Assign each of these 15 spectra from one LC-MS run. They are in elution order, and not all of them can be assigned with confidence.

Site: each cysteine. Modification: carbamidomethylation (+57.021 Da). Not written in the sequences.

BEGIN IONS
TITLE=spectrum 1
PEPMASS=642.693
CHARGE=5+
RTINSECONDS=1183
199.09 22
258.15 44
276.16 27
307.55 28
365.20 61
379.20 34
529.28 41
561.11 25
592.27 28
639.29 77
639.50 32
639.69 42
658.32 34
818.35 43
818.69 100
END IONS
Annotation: no ion series assigned
Rank 1: no reliable match

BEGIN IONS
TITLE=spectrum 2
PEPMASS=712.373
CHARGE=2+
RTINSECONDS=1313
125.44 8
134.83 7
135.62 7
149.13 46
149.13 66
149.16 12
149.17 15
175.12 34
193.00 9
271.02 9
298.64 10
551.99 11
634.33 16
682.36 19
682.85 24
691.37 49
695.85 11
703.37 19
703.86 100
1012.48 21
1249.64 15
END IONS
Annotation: no ion series assigned
Rank 1: none found

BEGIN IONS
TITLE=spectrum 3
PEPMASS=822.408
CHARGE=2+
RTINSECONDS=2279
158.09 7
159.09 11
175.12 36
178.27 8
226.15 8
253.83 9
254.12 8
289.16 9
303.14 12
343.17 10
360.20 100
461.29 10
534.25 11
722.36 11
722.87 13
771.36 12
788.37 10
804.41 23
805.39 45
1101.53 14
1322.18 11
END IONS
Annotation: no ion series assigned
Rank 1: unidentified

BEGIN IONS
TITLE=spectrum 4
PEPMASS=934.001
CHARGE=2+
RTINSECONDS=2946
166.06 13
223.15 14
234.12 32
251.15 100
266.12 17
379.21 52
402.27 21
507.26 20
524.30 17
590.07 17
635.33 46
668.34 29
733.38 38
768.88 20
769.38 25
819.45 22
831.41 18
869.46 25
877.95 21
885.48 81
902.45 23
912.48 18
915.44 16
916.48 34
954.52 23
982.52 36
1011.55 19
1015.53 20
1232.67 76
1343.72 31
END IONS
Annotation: no ion series assigned
Rank 1: unidentified

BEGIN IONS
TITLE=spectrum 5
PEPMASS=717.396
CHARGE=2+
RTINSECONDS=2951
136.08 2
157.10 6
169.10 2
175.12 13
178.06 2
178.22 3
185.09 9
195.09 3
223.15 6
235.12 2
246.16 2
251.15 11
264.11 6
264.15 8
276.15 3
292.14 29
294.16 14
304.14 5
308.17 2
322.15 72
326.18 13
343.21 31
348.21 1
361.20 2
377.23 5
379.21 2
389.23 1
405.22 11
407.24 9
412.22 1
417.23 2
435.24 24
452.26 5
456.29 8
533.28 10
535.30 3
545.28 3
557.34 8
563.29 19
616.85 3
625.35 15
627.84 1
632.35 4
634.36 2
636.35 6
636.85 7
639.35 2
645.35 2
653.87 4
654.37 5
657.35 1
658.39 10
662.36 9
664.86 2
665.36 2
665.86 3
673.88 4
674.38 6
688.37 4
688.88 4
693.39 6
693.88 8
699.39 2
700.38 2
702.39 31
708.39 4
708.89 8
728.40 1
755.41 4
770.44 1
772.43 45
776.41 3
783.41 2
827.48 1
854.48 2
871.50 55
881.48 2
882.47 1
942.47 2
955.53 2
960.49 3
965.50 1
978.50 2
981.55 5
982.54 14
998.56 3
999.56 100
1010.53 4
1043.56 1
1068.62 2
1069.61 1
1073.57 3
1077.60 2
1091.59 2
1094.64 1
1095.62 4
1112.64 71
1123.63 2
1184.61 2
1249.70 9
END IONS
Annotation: no ion series assigned
Rank 1: no confident match

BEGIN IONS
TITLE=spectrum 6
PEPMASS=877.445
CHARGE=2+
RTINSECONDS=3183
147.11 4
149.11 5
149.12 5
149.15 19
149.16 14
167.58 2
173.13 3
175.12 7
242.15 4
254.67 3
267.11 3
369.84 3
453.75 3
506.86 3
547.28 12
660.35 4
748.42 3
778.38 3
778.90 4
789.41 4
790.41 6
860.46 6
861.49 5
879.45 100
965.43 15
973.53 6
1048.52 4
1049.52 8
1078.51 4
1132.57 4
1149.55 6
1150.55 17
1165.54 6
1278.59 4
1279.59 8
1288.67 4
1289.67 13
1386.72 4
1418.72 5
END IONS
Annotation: no ion series assigned
Rank 1: no reliable match

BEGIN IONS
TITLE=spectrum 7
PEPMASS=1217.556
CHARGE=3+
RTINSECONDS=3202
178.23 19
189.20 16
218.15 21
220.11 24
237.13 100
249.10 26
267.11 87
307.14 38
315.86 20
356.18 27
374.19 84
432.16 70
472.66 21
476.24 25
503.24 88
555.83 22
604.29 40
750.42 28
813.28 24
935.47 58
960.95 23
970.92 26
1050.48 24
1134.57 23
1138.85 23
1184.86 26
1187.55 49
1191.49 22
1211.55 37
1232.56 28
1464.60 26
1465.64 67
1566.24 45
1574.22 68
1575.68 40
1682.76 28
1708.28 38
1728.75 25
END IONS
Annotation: no ion series assigned
Rank 1: unidentified

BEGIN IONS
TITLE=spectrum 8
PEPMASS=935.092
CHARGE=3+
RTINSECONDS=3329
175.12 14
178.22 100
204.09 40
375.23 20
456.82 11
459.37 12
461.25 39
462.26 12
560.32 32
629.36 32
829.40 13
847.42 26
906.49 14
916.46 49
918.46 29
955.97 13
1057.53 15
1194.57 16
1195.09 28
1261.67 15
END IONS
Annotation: no ion series assigned
Rank 1: unassigned

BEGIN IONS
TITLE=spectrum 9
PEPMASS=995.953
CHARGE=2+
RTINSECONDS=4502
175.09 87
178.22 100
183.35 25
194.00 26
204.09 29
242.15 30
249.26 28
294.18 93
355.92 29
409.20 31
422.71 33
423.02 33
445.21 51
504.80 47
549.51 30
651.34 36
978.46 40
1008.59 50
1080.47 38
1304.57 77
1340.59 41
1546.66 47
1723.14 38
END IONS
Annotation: no ion series assigned
Rank 1: unknown

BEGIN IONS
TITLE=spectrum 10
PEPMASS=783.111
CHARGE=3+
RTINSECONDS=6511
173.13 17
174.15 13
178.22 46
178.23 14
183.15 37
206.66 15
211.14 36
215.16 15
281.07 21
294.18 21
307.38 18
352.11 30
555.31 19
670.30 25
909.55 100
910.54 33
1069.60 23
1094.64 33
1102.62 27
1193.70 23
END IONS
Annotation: no ion series assigned
Rank 1: unknown

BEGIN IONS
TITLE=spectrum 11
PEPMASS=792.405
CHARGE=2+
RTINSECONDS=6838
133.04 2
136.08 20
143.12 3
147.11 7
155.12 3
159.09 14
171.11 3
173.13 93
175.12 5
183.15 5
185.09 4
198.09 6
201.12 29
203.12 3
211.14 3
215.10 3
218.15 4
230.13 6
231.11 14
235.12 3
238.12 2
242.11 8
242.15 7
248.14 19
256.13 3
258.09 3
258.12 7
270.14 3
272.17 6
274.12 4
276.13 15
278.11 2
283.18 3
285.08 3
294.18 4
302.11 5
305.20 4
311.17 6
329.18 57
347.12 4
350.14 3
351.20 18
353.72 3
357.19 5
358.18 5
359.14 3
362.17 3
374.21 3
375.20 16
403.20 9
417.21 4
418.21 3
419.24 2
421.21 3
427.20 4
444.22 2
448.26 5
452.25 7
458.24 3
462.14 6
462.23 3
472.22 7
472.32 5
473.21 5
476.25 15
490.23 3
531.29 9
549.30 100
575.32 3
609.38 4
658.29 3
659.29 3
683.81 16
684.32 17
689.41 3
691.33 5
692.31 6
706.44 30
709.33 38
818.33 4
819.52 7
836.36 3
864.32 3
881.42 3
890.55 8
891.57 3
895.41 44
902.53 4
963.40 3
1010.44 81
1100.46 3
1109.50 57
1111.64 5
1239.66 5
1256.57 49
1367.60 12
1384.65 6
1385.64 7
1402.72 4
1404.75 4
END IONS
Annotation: no ion series assigned
Rank 1: no reliable match
Seems to contain ions of: SIQFVDWCPTGFK (2+, m/z 792.88): 147.11: y1 | 201.12: b2 | 294.18: y2 | 329.18: b3 | 351.20: y3 | 452.25: y4 | 476.25: b4 | 549.30: y5 | 575.32: b5 | 709.33: y6 | 895.41: y7 | 1010.44: y8 | 1109.50: y9 | 1256.57: y10

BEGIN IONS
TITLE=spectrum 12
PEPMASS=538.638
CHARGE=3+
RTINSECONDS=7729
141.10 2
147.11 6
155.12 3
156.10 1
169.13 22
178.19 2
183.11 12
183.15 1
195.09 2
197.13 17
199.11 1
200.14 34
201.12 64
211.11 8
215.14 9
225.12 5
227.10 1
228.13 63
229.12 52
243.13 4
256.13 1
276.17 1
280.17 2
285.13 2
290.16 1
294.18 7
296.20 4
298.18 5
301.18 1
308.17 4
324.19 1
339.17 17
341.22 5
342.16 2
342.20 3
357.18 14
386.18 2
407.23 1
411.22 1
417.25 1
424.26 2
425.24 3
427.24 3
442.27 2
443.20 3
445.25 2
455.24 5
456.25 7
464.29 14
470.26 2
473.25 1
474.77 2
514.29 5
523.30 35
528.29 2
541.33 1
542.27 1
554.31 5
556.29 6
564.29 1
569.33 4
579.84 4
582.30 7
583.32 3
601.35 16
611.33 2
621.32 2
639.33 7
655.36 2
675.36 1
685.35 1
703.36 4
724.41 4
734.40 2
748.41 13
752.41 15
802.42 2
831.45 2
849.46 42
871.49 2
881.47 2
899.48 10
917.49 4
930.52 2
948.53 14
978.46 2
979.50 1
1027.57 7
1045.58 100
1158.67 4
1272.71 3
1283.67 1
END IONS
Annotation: no ion series assigned
Rank 1: no peptide assigned

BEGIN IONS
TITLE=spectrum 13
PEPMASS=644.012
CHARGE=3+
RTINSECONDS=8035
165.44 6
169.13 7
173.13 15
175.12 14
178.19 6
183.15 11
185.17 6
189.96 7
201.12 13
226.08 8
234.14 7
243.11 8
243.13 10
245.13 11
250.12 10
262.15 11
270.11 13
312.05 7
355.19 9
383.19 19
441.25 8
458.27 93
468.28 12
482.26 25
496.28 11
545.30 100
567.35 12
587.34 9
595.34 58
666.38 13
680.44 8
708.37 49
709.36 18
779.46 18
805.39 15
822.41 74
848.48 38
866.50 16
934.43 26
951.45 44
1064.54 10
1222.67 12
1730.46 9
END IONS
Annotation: no ion series assigned
Rank 1: unknown

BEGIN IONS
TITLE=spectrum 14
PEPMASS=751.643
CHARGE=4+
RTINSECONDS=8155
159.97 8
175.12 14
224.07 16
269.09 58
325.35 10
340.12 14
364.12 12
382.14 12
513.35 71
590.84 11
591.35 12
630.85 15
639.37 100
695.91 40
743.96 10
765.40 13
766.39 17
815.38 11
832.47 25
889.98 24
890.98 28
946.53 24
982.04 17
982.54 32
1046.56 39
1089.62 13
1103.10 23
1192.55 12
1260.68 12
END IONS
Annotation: no ion series assigned
Rank 1: no confident match

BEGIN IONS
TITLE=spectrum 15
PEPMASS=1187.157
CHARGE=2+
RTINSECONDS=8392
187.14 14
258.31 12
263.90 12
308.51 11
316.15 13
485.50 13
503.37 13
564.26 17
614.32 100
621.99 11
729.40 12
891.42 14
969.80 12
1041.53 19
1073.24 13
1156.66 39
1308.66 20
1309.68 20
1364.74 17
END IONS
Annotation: no ion series assigned
Rank 1: no reliable match

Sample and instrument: The sample originates from Homo sapiens. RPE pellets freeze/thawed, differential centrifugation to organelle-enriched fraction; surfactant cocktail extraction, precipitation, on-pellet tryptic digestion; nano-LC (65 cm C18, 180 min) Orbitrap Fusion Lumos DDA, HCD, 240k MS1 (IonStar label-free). Sample details: material: retinal pigment epithelium, organelle-enriched fraction; clinical group: early AMD (Minnesota Grading System stage 2). The digesting enzyme was trypsin. Measurements were performed with Orbitrap Fusion Lumos as the instrument.